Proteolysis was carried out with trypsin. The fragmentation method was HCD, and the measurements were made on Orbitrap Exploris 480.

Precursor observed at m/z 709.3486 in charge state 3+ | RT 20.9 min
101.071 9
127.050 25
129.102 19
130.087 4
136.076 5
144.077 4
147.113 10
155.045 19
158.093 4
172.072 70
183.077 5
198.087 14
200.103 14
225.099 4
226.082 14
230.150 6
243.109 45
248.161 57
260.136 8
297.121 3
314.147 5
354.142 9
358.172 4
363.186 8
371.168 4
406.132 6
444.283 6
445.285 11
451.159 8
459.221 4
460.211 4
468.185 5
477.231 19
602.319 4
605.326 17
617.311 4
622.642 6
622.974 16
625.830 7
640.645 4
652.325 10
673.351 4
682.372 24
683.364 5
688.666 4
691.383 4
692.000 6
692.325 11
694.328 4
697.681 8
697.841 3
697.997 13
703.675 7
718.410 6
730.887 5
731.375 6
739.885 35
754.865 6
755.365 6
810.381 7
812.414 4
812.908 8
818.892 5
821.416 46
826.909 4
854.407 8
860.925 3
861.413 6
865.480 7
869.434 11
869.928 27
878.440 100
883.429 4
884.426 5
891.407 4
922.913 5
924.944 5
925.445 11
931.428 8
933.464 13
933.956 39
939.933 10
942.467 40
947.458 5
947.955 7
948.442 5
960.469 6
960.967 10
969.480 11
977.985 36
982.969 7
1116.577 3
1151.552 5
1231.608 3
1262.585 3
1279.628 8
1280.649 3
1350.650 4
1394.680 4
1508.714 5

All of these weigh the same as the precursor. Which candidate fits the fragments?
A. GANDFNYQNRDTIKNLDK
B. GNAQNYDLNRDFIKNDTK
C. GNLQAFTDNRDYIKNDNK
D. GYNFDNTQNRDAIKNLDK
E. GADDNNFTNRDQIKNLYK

B, i.e. GNAQNYDLNRDFIKNDTK. b and y ions matched in the spectrum: 3 for A, 18 for B, 9 for C, 1 for D and 1 for E.

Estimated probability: 99%
Explained peaks:
101.071: imm Q
129.102: y1-H2O
130.087: y1-NH3
136.076: imm Y
144.077: a2
147.113: y1
155.045: b2-NH3
172.072: b2
200.103: internal-AQ
225.099: b3-H2O
226.082: b3-NH3
230.150: y2-H2O
243.109: b3
248.161: y2
314.147: internal-NAQ
354.142: b4-NH3
358.172: internal-KND
363.186: y3
371.168: b4
459.221: y4-H2O
468.185: b5-NH3
477.231: y4
605.326: y5
617.311: y10-NH3++
625.830: y10++
652.325: y16+++
682.372: y11++
703.675: precursor-NH3+++
718.410: y6
731.375: y12-NH3++
739.885: y12++
812.414: y13-H2O++
812.908: y13-NH3++
821.416: y13++
865.480: y7
869.434: y14-H2O++
869.928: y14-NH3++
878.440: y14++
931.428: b16-NH3++
933.464: y15-H2O++
933.956: y15-NH3++
939.933: b16++
942.467: y15++
969.480: y16-NH3++
977.985: y16++